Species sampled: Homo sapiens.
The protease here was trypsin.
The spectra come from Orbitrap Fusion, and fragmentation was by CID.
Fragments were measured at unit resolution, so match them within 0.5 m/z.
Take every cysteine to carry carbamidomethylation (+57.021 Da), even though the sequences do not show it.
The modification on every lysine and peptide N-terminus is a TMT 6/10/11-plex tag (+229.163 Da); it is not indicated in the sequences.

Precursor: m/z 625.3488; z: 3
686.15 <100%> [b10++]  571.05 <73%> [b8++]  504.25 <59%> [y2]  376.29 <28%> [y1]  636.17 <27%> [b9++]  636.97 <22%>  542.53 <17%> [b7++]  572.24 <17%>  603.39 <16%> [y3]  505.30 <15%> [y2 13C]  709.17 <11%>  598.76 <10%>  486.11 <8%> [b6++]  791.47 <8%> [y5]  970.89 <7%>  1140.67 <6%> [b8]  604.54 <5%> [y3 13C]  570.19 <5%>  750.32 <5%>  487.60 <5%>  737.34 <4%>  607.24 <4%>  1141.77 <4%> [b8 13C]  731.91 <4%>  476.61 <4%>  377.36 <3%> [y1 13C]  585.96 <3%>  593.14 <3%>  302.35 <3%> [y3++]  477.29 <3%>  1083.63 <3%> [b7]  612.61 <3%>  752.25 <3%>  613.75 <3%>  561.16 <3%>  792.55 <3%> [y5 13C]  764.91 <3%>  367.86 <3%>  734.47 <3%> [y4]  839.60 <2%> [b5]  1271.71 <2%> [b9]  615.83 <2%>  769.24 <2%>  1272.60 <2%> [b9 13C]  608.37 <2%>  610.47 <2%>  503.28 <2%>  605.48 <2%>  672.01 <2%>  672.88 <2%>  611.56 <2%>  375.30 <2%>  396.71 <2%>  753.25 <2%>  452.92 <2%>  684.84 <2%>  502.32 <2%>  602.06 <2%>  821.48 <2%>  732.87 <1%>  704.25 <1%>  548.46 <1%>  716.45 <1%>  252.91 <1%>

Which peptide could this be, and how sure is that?
DFIFSMLGMVQK (prob. 0.99)